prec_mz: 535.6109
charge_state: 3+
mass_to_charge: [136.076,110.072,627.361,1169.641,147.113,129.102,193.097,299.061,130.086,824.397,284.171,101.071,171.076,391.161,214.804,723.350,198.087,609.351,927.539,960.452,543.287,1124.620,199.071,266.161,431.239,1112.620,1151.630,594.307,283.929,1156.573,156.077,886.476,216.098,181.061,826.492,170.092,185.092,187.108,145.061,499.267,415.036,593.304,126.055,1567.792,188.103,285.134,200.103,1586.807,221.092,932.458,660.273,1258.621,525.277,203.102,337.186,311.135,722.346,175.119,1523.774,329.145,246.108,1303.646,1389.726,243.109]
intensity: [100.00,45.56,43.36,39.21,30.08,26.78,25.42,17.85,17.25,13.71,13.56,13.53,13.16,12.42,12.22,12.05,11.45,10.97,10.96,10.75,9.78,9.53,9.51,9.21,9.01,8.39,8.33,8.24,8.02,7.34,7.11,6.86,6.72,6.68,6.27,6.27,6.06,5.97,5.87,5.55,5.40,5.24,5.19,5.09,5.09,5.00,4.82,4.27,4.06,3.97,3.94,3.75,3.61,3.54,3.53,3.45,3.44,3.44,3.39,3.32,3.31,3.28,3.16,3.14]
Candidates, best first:
1. QSGYGGQTK[+57.0215]PIFHK - 70%
Peak annotations:
| m/z | ion |
|---|---|
| 101.071 | a1 |
| 110.072 | immonium H |
| 129.102 | y1-H2O |
| 130.086 | y1-NH3 |
| 136.076 | immonium Y |
| 145.061 | internal SG |
| 147.113 | y1 |
| 188.103 | a2 |
| 193.097 | internal GY-CO |
| 198.087 | b2-H2O |
| 199.071 | b2-NH3 |
| 216.098 | b2 |
| 221.092 | internal GY |
| 243.109 | internal GGQ |
| 266.161 | y2-H2O |
| 284.171 | y2 |
| 285.134 | internal FH |
| 431.239 | y3 |
| 660.273 | b7-H2O |
| 826.492 | y6 |
| 927.539 | y7 |
| 1112.620 | y9 |
| 1151.630 | y10-H2O |
| 1156.573 | b11-H2O |
| 1169.641 | y10 |
| 1303.646 | b12-H2O |
| 1389.726 | y12 |

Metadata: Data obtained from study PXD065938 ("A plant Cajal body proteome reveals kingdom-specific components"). The sample originates from Nicotiana benthamiana. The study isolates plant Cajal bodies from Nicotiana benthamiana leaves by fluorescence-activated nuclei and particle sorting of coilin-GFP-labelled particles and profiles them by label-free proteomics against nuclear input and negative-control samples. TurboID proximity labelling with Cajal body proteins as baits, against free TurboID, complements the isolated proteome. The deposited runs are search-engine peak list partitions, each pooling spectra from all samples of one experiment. The sample: material: leaf; extract: streptavidin-enriched biotinylated proteins; treatment: biotin labelling; method: Q Exactive HF, top7; pooled peak list. The peptides come from proteins digested with trypsin. Peaks come from MaxQuant's processed lists, in which most multiply charged fragments are given as 1+.